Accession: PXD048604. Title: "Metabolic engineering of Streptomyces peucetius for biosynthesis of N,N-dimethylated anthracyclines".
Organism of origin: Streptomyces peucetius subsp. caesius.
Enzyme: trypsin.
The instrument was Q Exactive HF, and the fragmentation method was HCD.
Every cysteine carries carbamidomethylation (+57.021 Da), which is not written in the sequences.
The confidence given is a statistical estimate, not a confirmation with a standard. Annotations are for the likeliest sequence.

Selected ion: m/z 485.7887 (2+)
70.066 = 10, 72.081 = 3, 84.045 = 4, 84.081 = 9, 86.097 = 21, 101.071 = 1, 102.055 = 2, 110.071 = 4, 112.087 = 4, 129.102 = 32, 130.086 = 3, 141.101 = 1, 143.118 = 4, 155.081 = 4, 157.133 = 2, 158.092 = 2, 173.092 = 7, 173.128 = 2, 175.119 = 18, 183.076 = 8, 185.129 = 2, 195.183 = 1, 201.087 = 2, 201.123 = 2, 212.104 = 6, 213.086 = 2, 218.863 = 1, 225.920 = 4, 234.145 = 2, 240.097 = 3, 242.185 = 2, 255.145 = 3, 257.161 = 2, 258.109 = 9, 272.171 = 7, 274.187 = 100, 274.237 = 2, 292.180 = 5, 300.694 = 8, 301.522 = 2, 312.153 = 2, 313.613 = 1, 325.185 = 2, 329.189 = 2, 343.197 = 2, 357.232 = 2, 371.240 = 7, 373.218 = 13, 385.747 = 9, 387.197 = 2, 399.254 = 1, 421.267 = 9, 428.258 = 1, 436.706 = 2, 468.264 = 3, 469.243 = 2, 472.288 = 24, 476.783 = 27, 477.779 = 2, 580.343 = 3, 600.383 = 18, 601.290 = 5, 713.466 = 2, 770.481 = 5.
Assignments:
  70.066 P immonium
  72.081 V immonium
  84.045 E-H2O immonium
  84.081 K-NH3 immonium
  86.097 L/I immonium
  102.055 a_1
  112.087 R-NH3 immonium
  158.092 y_1-NH3
  173.092 a_2
  173.128 internal VT-CO
  175.119 y_1
  183.076 b_2-H2O
  201.087 b_2
  201.123 internal VT
  240.097 b_3-H2O
  242.185 internal LK
  255.145 y_2-NH3
  258.109 b_3
  272.171 y_2
  292.180 y_5-NH3(2+)
  300.694 y_5(2+)
  357.232 y_6(2+)
  373.218 y_3
  385.747 y_7(2+)
  421.267 y_8(2+)
  472.288 y_4
  476.783 precursor-H2O(2+)
  580.343 b_6-H2O
  600.383 y_5
  713.466 y_6
  770.481 y_7
Best candidate: EAGLKVTPR (0.99)
Modifications: none
Precursor mass error: +2.2 ppm
Intensity explained: 53%
Backbone bonds with an ion: 8 of 8